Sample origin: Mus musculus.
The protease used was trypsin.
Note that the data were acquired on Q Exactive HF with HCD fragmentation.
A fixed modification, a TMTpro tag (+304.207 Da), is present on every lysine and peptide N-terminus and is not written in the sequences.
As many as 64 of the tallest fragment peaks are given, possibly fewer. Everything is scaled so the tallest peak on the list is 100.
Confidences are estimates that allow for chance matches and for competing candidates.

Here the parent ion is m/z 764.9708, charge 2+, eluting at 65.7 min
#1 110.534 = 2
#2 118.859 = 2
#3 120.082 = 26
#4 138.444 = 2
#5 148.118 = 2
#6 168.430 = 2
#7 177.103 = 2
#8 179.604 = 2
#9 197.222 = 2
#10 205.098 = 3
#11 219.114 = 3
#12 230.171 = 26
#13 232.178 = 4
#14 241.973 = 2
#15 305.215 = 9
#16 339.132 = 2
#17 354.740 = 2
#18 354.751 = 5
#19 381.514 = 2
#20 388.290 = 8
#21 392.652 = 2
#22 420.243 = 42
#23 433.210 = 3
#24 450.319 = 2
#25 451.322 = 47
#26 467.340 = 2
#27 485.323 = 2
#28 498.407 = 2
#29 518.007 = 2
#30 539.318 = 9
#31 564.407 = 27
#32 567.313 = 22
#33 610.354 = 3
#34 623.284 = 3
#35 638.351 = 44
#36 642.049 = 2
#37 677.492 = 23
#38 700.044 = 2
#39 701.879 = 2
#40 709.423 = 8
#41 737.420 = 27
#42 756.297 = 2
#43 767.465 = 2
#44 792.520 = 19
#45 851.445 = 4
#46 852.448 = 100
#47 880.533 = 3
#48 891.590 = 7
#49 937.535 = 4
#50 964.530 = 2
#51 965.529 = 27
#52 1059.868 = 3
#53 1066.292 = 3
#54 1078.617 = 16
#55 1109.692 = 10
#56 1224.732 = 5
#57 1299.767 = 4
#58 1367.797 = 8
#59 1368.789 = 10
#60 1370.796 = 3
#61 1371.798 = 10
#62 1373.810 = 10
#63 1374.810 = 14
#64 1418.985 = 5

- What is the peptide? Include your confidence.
  - DFAVDIIK (confidence 99%)

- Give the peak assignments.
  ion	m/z
imm(F)	120.082
internal-FA	219.114
cleaved tag	305.215
b1	420.243
internal-FAVD	433.210
y1	451.322
a2	539.318
y2	564.407
b2	567.313
a3	610.354
b3	638.351
y3	677.492
a4	709.423
b4	737.420
y4	792.520
b5	852.448
y5	891.590
a6	937.535
b6	965.529
b7	1078.617
y7	1109.692

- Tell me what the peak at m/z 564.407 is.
  It is y2 at m/z 564.407: the last 2 residues (IK), charge 1+.

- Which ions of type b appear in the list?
  b1, b2, b3, b4, b5, b6 and b7.

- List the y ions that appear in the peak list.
  y1, y2, y3, y4, y5 and y7.

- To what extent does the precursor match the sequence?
  The expected m/z is 764.9652, making the error +7.4 ppm.